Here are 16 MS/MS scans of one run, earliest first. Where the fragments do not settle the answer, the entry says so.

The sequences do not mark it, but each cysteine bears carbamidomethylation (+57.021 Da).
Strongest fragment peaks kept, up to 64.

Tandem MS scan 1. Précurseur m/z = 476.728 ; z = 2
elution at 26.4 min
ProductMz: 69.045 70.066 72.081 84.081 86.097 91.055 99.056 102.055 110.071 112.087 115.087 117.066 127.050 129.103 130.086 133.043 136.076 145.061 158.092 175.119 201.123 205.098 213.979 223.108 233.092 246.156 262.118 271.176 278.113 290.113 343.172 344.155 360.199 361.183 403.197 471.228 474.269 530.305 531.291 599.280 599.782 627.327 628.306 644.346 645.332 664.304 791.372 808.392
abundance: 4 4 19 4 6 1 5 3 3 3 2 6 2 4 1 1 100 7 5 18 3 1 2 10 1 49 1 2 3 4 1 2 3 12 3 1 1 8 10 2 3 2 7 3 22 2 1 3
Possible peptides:
  GSYNGLN(deam)AR [firm, 99%]
Mods: deamidation on N7
Cleavages seen: 7 of 8
Measured neutral mass: 951.441 Da
Peak annotations:
ion	m/z
imm. Y	136.076
y2	246.156
y6	645.332
y1	175.119
y3	361.183
y5	531.291
b2	145.061
y6-NH3	628.306
imm. L/I	86.097
a2	117.066
y1-NH3	158.092
b3-H2O	290.113
imm. R-NH3	112.087
y7	808.392
internal YN	278.113
y3-NH3	344.155
b2-H2O	127.050
y7-NH3	791.372
y3-H2O	343.172
y4	474.269

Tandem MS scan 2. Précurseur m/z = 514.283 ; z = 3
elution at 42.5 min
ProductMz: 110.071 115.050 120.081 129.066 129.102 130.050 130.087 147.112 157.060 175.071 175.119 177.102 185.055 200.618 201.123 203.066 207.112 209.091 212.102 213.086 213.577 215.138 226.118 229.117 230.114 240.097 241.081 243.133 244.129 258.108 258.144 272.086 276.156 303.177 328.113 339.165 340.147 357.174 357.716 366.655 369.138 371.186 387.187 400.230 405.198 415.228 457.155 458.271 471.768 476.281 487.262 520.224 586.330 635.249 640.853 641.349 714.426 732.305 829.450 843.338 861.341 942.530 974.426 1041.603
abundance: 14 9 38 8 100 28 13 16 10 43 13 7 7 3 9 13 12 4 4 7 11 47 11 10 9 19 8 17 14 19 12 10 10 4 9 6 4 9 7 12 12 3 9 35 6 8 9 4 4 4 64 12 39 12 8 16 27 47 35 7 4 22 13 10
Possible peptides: unassigned
Measured neutral mass: 1539.827 Da

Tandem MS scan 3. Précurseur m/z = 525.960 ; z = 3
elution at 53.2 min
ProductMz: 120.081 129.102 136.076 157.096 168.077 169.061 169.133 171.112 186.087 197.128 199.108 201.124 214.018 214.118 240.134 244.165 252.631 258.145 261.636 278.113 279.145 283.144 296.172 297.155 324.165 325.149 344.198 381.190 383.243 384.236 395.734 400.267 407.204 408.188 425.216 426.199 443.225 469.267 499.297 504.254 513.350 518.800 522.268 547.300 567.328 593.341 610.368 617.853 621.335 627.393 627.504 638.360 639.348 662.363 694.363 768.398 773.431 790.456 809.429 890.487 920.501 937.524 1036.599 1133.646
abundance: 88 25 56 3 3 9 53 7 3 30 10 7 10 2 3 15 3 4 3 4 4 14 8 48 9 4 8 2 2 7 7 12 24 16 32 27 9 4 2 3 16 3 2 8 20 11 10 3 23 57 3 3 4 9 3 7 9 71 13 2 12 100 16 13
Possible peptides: unassigned
Measured neutral mass: 1574.858 Da

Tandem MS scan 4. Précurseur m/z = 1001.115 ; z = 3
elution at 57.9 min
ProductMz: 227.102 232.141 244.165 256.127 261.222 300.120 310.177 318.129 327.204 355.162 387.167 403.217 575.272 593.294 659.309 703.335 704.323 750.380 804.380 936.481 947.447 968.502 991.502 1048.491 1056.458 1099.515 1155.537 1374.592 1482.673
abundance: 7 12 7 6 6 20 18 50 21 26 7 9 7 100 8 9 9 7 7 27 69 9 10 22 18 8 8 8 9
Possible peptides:
  TTDLPTKPNPDGYECDFTPEQPGEYK via the M+2 peak [tentative, 60%]
Measured neutral mass: 3000.323 Da (M+2 peak)
Peak annotations:
ion	m/z
y5	593.294
y8	947.447
b3	318.129
internal PEQ	355.162
y9	1048.491
internal PTK	327.204
b3-H2O	300.120
y2	310.177
b9	968.502
y6-H2O	703.335
y6-NH3	704.323
internal PE	227.102

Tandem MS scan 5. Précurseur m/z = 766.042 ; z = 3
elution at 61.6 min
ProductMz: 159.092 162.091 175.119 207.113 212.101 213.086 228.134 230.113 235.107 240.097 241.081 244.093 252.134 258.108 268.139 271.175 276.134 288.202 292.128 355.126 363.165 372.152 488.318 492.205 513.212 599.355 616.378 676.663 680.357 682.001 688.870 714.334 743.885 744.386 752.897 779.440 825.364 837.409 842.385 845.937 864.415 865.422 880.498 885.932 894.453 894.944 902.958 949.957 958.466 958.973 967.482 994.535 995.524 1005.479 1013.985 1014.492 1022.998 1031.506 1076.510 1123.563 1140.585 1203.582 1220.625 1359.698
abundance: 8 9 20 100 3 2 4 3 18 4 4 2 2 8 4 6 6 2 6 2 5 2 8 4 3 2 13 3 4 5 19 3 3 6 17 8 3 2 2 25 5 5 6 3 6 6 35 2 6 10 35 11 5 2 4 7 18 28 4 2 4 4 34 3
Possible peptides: no reliable match
Measured neutral mass: 2295.104 Da

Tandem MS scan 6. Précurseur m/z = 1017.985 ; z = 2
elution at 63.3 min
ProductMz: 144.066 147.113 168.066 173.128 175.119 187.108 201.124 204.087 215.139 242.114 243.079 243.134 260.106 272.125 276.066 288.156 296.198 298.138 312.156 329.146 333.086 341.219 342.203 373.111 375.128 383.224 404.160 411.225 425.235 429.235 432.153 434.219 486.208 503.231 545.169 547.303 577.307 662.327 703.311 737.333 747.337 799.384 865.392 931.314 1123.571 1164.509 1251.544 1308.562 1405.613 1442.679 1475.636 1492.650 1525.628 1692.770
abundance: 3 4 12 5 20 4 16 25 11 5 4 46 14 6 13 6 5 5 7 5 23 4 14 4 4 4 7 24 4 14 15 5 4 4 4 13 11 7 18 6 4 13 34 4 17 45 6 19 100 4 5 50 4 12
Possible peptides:
  LEVSISPGSPSDQCPTGFR via the M+1 peak [firm, 99%]
Mods: only the fixed ones
Cleavages seen: 12 of 18
Measured neutral mass: 2033.955 Da (M+1 peak)
Peak annotations:
ion	m/z
y13	1405.613
y14	1492.650
b2	243.134
y10	1164.509
y7	865.392
b4-H2O	411.225
y1	175.119
y12	1308.562
y13(2+)	703.311
internal SI	201.124
b3	342.203
b4	429.235
y16	1692.770
y5	577.307
a2	215.139
internal SPS	272.125
y11	1251.544
y6	737.333
internal SIS	288.156
y14-NH3	1475.636
internal SPGS	329.146
internal SI-CO	173.128
internal SPG	242.114
internal VS	187.108

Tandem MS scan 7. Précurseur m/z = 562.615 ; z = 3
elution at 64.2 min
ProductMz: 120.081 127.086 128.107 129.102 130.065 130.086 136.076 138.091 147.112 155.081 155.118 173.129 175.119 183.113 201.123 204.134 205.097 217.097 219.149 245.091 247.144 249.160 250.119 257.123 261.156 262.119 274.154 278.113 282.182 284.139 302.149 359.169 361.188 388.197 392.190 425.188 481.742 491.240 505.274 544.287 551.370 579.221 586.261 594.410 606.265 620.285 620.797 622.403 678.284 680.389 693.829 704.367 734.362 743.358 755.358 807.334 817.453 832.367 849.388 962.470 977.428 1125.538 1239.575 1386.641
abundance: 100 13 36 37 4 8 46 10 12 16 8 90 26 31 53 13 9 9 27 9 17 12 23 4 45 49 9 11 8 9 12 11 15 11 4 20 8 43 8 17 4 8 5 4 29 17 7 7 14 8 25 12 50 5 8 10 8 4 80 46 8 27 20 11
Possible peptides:
  VTVFNYIN(deam)KDMNAR [firm, 99%]
Mods: deamidation on N8
Cleavages seen: 10 of 13
Measured neutral mass: 1684.823 Da
Peak annotations:
ion	m/z
imm. F	120.081
a2	173.129
y7	849.388
b2	201.123
y6	734.362
internal FN	262.119
imm. Y	136.076
y8	962.470
y4	491.240
b2-H2O	183.113
y5	606.265
y9	1125.538
internal VF-CO	219.149
y1	175.119
y11(2+)	693.829
internal NY-CO	250.119
y10	1239.575
y10(2+)	620.285
internal VF	247.144
internal VFN	361.188
internal NY	278.113
y11	1386.641
y6-NH3(2+)	359.169
y8(2+)	481.742
b3-H2O	282.182
y12(2+)	743.358
y7-NH3	832.367

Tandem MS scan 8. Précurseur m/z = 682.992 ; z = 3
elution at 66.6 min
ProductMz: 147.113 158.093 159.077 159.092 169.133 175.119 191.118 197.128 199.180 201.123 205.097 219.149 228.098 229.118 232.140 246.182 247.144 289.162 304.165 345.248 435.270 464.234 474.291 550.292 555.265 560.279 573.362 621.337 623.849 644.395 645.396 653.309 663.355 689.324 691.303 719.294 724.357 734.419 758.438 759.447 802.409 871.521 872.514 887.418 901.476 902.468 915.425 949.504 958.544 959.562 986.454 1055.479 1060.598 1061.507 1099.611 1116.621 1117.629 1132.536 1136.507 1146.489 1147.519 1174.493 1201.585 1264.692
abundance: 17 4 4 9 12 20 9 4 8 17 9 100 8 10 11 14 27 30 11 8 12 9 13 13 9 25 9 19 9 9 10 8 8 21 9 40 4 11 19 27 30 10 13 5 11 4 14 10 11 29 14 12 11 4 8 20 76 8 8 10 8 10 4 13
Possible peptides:
  VHNQALNCCSQLADLFR via the M+1 peak [fair, 75%]
  VHNQALN(deam)CCSQLADLFR [speculative, 15%]
Measured neutral mass: 2045.954 Da (M+1 peak)
Peak annotations for the first candidate:
ion	m/z
y1	175.119
y5	621.337
y4	550.292
y3	435.270
y6	734.419
y8	949.504
y9(2+)	555.265
b6	663.355
y1-NH3	158.093

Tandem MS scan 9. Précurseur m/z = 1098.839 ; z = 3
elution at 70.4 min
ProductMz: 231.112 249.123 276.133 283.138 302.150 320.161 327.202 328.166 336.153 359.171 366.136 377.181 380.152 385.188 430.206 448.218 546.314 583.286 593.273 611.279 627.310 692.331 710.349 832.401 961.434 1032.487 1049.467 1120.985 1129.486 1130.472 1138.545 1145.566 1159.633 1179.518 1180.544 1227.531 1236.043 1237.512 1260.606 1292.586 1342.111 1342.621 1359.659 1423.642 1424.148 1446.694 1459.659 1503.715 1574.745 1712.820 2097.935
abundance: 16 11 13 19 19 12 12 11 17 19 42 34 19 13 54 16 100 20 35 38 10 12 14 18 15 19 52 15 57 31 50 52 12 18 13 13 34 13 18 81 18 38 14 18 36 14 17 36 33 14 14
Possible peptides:
  GAFTAYVINVCPECHAGSVDLAENGDGRWK via the M+1 peak [good, 85%]
Mods: only the fixed ones
Cleavages seen: 17 of 29
Measured neutral mass: 3293.495 Da (M+1 peak)
Peak annotations:
ion	m/z
y4	546.314
y23(2+)	1292.586
y20(2+)	1129.486
b5-H2O	430.206
y19(2+)	1049.467
y10	1145.566
b6	611.279
y12-NH3	1342.621
y14	1503.715
y25(2+)+i	1424.148
b6-H2O	593.273
y22(2+)	1236.043
b4	377.181
y15	1574.745
a6	583.286
y9	1032.487
internal AFT-H2O	302.150
b4-H2O	359.171
y25(2+)	1423.642
y7	832.401
y11	1260.606
y24(2+)	1342.111
internal TAY	336.153
internal FT-H2O	231.112
b5	448.218
y20-NH3(2+)	1120.985
y19	2097.935
b7	710.349
y12	1359.659
y13	1446.694
y22-NH3(2+)	1227.531
b3	276.133
internal VIN	327.202
internal AFT	320.161
b7-H2O	692.331
internal FT	249.123

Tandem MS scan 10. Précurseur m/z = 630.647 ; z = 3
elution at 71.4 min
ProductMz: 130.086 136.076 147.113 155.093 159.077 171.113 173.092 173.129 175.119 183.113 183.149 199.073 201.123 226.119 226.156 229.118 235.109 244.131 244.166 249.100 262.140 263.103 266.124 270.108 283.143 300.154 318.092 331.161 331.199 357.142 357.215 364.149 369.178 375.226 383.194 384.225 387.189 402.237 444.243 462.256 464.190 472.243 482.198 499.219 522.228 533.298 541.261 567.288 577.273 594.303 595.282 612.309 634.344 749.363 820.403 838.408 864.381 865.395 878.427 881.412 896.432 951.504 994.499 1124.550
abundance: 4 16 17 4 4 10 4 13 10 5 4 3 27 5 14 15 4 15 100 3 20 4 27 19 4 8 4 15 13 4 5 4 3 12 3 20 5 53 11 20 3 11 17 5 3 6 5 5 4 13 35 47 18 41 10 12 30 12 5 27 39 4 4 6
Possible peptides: no reliable match
Measured neutral mass: 1888.919 Da

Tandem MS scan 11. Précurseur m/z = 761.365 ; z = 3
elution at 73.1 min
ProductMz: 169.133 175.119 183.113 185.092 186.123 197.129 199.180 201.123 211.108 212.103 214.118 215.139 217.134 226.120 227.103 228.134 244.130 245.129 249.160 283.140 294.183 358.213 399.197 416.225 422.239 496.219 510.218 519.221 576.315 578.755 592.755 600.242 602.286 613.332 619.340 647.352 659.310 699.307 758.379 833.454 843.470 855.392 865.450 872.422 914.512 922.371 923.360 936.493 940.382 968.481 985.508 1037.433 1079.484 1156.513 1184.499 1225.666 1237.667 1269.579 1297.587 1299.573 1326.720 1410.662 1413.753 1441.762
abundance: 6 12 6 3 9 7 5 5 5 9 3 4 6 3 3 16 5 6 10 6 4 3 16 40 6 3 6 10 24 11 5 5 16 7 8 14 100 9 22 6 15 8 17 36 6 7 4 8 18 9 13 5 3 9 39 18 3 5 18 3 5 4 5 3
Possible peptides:
  FADEHVN(-nh3)GSPFLLNVGGEPSGR [fair, 70%]
Measured neutral mass: 2281.073 Da
Peak annotations:
ion	m/z
y7	659.310
y4	416.225
b11	1184.499
y9	872.422
y8	758.379
b12	1297.587
b9	940.382
y6	602.286
y4-NH3	399.197
internal LN	228.134
y10	985.508
y1	175.119
b10(2+)	519.221
a11	1156.513
internal NV-CO	186.123
b6	699.307
y10-NH3	968.481
y9-NH3	855.392
b9-H2O	922.371
internal PF	245.129
internal PF-CO	217.134
b10-H2O(2+)	510.218
b11(2+)	592.755
b10	1037.433
b5	600.242
b13	1410.662
b9-NH3	923.360
internal EP	227.103
internal PFL	358.213
internal SP	185.092
internal NV	214.118

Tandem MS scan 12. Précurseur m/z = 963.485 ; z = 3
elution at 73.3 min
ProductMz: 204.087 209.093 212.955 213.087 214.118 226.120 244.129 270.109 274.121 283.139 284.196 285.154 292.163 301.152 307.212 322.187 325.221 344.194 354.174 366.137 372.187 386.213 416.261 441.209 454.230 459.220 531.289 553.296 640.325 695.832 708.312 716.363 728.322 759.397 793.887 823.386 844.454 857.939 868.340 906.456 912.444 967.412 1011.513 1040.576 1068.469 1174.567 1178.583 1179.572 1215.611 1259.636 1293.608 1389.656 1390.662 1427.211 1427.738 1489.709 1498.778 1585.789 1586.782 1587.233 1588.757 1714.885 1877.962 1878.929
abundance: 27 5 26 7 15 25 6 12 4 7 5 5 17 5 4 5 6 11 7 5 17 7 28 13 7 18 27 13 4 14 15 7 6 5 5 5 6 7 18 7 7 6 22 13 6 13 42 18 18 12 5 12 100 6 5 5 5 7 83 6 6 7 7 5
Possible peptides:
  DKGASPGDIAVYKPVPN(deam)SQGFLDDLQR [good, 90%]
  DKGASPGDIAVYKPVPNSQ(deam)GFLDDLQR [speculative, 10%]
Mods: deamidation on N17
Cleavages seen: 17 of 26
Measured neutral mass: 2887.433 Da
Peak annotations for the first candidate:
ion	m/z
y12	1390.662
y14	1586.782
y10	1178.583
y3	416.261
y4	531.289
b2-H2O	226.120
b11	1011.513
b5	459.220
b23(2+)	1179.572
y22(2+)	1215.611
b4	372.187
internal YK	292.163
y12(2+)	695.832
b5-H2O	441.209
internal PGDIAV	553.296
b12	1174.567
internal PGD	270.109
a4	344.194
y15	1714.885
b4-H2O	354.174
y15(2+)	857.939
y7	906.456
internal PGDIA	454.230
internal PN(deam)	213.087
y16	1877.962
b3-H2O	283.139
b10	912.444
internal KPV	325.221
b2	244.129
b8	728.322
y11	1293.608
b9-H2O	823.386
y13	1489.709
b3	301.152
y6	759.397
b15	1498.778
y14(2+)	793.887
internal IAV	284.196

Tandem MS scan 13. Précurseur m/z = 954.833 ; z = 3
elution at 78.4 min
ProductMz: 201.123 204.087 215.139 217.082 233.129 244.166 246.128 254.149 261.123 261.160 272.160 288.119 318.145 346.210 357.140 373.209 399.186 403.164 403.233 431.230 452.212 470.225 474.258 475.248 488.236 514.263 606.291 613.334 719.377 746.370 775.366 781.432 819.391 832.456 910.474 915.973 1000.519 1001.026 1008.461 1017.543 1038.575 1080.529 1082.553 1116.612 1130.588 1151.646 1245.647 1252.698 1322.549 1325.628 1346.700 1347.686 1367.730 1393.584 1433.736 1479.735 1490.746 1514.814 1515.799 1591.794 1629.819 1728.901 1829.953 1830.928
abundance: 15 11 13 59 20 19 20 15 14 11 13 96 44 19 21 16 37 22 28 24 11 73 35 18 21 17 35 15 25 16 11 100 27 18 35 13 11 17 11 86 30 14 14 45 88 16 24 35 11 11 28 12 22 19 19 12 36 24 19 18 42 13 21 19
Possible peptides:
  TDAISIPYGITVDFDTLKEPHSATLR via the M+2 peak [firm, 99%]
Mods: none
Cleavages seen: 15 of 25
Measured neutral mass: 2861.477 Da (M+2 peak)
Peak annotations:
ion	m/z
y7	781.432
b3	288.119
y20(2+)	1130.588
b5-H2O	470.225
b2	217.082
internal PYG	318.145
y14	1629.819
y11	1252.698
y8	910.474
y9	1038.575
b13	1346.700
y13	1514.814
internal IPYG	431.230
y12	1367.730
y16	1829.953
b5	488.236
internal PY-CO	233.129
y18(2+)+i	1001.026
y10	1151.646
internal SATL	373.209
internal AIS-H2O	254.149
internal IS	201.123
b20-NH3(2+)	1080.529
internal PY	261.123
internal IT	215.139
y15	1728.901
internal AIS	272.160
y18(2+)	1000.519

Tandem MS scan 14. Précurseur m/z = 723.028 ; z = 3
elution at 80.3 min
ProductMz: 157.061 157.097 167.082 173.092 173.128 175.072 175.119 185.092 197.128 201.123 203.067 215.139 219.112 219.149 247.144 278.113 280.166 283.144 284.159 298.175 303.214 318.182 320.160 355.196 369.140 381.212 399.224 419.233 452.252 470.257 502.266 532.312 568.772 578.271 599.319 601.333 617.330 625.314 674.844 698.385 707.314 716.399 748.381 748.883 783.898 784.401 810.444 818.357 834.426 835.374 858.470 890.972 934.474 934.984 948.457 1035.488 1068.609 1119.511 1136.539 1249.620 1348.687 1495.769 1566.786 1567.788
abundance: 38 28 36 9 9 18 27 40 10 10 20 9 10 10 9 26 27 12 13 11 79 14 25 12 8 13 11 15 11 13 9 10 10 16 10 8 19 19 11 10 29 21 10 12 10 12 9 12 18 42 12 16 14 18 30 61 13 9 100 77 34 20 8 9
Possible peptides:
  SDPSLTAFVLTSLQE(me)CTQR [tentative, 55%]
  SDPSLTAFVLTSLQECTQR(me) [speculative, 15%]
Measured neutral mass: 2166.062 Da
Peak annotations for the first candidate:
ion	m/z
y9	1136.539
y10	1249.620
y8	1035.488
y6	835.374
internal PS	185.092
internal PS-H2O	167.082
y11	1348.687
y7	948.457
y5	707.314
internal PS-CO	157.097
internal PSL-H2O	280.166
y1	175.119
internal TAF	320.160
b2	203.067
y12	1495.769
y10(2+)	625.314
internal PSLTAF	617.330
y16(2+)+i	934.984
a2	175.072
y14(2+)	834.426
y15(2+)	890.972
internal AFV	318.182
y16(2+)	934.474
y12(2+)+i	748.883
y13(2+)+i	784.401
internal PSL	298.175
internal PSLT	399.224
y11(2+)	674.844
internal AF	219.112
internal LT-H2O	197.128
y12(2+)	748.381
y9(2+)	568.772
internal FV-CO	219.149
internal SL	201.123
y13(2+)	783.898
internal LT	215.139
internal FV	247.144
internal SL-CO	173.128
internal TA	173.092
y9-NH3	1119.511
y13+i	1567.788
b4-H2O	369.140
y13	1566.786

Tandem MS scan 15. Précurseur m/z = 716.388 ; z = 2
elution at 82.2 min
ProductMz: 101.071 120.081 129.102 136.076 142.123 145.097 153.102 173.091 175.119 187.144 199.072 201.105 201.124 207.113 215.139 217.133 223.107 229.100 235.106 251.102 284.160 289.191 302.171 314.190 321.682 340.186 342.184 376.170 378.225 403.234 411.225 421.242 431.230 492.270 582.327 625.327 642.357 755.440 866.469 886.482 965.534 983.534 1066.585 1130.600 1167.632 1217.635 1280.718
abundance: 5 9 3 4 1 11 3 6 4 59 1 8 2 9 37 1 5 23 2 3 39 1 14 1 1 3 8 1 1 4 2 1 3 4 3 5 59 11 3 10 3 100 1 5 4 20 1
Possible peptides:
  TLSFPMIPLEAGR [fair, 75%]
Measured neutral mass: 1430.761 Da
Peak annotations:
ion	m/z
y9	983.534
y6	642.357
a2	187.144
b3-H2O	284.160
b2	215.139
internal PM	229.100
y11	1217.635
b3	302.171
y7	755.440
y8	886.482
imm. F	120.081
internal SF-CO	207.113
internal PMI	342.184
internal PM-CO	201.105
y10	1130.600
y6-NH3	625.327
y9(2+)	492.270
y1	175.119
b4-H2O	431.230
internal PLE	340.186
internal PLEA	411.225
internal SF	235.106
internal LS	201.124
y7(2+)	378.225
y6(2+)	321.682
internal FPM	376.170

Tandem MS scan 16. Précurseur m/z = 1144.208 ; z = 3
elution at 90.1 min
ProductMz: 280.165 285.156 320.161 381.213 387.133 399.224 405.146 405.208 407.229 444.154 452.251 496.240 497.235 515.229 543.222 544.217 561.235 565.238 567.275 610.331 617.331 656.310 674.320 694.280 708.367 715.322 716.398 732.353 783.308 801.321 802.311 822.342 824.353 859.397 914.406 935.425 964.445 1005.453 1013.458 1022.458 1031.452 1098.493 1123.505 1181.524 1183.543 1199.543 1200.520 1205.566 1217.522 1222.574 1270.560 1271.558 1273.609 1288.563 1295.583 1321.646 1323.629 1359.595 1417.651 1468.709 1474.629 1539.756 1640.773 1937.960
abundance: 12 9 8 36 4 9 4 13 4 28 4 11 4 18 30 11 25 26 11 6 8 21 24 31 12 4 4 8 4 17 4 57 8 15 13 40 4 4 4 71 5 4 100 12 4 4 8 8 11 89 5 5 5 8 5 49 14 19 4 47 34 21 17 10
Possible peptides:
  EM(ox)QGVFGQ(deam)GDTRSGPSLTAFVLISLQECTER [tentative, 50%]
  EM(ox)QGVFGQGDTRSGPSLTAFVLISLQECTER via the M+1 peak [tentative, 40%]
Measured neutral mass: 3429.602 Da
Peak annotations for the first candidate:
ion	m/z
y8	1022.458
y6	822.342
y7	935.425
y5	694.280
b5-H2O	543.222
b4-H2O	444.154
y4	565.238
b5	561.235
y3	405.208
internal PSLT	399.224
internal QGV	285.156
internal PSLTAF	617.331
internal TAF	320.161
b3	405.146
b3-H2O	387.133
b5-CH4SO	497.235

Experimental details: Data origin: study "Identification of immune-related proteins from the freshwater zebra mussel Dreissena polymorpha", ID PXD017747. Sample organism: Dreissena polymorpha. Digest: trypsin. Data were collected on Q Exactive HF.